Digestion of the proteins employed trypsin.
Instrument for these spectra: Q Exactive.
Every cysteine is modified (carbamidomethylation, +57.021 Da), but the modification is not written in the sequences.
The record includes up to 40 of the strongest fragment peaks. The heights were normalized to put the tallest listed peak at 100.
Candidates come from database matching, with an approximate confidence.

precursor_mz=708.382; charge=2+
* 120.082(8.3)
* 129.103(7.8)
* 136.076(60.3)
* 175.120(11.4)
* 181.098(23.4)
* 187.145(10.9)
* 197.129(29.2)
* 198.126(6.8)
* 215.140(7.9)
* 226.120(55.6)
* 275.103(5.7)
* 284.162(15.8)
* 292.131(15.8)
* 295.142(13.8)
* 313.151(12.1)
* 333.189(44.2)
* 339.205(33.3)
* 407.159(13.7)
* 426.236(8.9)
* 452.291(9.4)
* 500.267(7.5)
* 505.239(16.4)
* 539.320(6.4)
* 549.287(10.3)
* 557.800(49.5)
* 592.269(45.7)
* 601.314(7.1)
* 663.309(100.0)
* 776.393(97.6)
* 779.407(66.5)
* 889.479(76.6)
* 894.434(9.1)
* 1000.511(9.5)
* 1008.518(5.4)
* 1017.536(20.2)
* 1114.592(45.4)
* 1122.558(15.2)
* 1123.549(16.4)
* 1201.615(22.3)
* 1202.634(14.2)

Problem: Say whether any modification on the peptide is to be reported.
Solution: Negative.

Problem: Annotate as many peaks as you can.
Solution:
| m/z | ion |
|---|---|
| 175.120 | y1 +R |
| 333.189 | y3 +GT |
| 505.239 | y5 +GD |
| 592.269 | y6 +S |
| 663.309 | y7 +A |
| 776.393 | y8 +L |
| 889.479 | y9 +L |
| 1017.536 | y10 +Q |
| 1114.592 | y11 +P |
| 557.800 | y11 2+ |
| 1201.615 | y12 +S |
| 601.314 | y12 2+ |
| 215.140 | b2 +LT |
| 1000.511 | y10-NH3 |
| 500.267 | y10-H2O 2+ |
| 549.287 | y11-NH3 2+ |
| 197.129 | b2-H2O |
| 284.162 | b3-H2O |
| 187.145 | a2 |
| 198.126 | internal PQ-CO |
| 226.120 | internal PQ |
| 295.142 | internal SPQ-H2O |
| 313.151 | internal SPQ |
| 339.205 | internal PQL |
| 426.236 | internal SPQL |
| 452.291 | internal PQLL |

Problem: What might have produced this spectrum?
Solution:
#1 LTSPQLLASGDGTR (confidence 99%)